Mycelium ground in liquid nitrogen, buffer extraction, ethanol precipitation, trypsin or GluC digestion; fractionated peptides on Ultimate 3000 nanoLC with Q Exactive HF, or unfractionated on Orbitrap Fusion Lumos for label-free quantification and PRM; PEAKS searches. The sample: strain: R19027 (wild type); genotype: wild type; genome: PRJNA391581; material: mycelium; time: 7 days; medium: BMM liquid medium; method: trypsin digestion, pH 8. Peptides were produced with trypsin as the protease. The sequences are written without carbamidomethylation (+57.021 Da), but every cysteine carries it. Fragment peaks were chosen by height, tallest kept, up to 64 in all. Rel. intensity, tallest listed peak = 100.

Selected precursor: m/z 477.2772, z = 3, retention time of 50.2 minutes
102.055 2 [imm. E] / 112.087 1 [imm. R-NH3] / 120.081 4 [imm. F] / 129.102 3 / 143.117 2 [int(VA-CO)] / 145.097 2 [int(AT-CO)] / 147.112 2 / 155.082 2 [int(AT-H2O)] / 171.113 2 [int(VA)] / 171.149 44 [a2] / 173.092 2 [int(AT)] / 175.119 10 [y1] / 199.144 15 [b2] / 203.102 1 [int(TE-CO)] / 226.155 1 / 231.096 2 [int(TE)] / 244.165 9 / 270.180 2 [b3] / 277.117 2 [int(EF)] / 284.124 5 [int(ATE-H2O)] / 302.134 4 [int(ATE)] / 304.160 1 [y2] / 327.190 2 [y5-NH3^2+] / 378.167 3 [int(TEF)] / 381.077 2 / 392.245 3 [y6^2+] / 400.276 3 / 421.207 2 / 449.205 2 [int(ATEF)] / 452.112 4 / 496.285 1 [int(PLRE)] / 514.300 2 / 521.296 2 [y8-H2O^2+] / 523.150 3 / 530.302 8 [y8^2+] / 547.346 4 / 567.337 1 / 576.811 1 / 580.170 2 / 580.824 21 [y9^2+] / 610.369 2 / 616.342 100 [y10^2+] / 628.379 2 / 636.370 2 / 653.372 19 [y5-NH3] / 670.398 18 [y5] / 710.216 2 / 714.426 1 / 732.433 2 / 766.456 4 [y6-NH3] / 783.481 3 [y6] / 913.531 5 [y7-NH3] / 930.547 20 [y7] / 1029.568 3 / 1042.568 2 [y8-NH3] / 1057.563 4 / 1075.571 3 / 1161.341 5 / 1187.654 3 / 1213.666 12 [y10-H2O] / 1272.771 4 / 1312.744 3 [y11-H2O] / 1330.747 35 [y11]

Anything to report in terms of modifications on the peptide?
No.

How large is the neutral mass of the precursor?
Evaluating 3 × (m/z − 1.00728) gives 1428.810 Da.

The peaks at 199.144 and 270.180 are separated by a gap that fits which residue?
For a gap of 71.036, the match is alanine (A), with residue mass 71.037.

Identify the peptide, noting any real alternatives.
VVATEFLPLRER - 0.99

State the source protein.
SAC domain-containing protein (SMACR_01583, A0A8S9A2D9), residues 93 to 104.